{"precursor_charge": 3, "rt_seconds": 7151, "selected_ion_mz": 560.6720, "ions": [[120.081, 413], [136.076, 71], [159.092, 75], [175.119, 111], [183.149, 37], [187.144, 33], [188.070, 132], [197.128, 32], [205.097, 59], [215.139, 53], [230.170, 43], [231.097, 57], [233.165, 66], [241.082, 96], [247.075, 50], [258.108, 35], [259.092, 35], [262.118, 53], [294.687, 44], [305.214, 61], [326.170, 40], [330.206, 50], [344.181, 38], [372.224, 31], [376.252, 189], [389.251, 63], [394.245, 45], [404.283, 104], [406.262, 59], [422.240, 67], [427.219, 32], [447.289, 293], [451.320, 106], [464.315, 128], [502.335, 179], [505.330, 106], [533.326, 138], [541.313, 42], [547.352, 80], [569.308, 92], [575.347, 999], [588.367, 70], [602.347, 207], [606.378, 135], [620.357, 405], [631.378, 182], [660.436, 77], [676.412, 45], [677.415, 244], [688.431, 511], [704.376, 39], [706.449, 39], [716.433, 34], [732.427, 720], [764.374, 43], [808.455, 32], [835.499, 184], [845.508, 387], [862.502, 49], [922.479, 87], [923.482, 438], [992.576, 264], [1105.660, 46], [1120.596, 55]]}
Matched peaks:
175.119	y1
389.251	y3
502.335	y4
631.378	y5
732.427	y6
845.508	y7
992.576	y8
1105.660	y9
376.252	b1
447.289	b2
575.347	b3
688.431	b4
835.499	b5
372.224	y3-NH3
547.352	a3
660.436	a4
187.144	internal IT-CO
197.128	internal IT-H2O
215.139	internal IT
231.097	internal TE
326.170	internal ITE-H2O
344.181	internal ITE
120.081	immonium F
305.214	tag ion
Candidates:
1. [TMTpro]-AAQIFITELTLR (confidence 99%)
Mods: a TMTpro tag on the N-terminus | Monoisotopic mass: 1678.9942 Da | Precursor error: -0.0 ppm | Backbone bonds with an ion: 10 of 11 | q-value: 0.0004

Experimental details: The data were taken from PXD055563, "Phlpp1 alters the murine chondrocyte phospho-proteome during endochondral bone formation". Material from Mus musculus was analysed. Conditions of this sample: material: chondrocytes; extract: total protein (unenriched); fraction: 04. Digestion was done with trypsin. Run on Orbitrap Fusion Lumos.